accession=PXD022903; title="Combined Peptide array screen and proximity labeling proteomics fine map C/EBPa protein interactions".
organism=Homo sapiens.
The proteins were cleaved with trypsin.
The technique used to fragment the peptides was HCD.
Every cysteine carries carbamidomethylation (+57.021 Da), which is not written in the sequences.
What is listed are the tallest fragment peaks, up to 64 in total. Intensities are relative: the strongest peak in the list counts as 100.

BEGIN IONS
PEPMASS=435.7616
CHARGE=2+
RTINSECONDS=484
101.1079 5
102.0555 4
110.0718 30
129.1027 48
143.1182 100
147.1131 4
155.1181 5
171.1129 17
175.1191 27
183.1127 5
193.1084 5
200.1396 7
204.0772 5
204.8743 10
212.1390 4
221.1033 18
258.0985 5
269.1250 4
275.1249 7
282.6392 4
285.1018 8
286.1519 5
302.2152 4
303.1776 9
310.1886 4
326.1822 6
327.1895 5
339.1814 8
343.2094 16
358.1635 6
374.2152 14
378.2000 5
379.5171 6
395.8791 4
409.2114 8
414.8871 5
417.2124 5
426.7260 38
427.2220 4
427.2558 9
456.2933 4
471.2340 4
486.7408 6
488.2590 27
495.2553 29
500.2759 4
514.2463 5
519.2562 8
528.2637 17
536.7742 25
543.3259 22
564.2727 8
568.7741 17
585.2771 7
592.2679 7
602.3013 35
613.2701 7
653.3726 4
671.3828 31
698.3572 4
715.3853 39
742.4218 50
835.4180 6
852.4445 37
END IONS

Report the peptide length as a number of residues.
Its length is 8 residues.

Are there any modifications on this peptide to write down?
Modifications to report: none.

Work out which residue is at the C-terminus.
Arginine, symbol R.

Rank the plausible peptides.
KAQSIPAR
Match probability: 99%
Other contenders: n/a

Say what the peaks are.
101.1079 = a1, 175.1191 = y1, 183.1127 = b2-NH3, 200.1396 = b2, 310.1886 = b3-H2O, 326.1822 = y3-NH3, 327.1895 = y6-H2O^2, 343.2094 = y3, 456.2933 = y4, 543.3259 = y5, 653.3726 = y6-H2O, 671.3828 = y6, 742.4218 = y7
Likely interfering peptide: GLM[+15.9949]HHLNNAQR [z=3] - 171.1129 = b2, 303.1776 = y2, 374.2152 = y3, 488.2590 = y4, 592.2679 = b5, 602.3013 = y5, 715.3853 = y6, 852.4445 = y7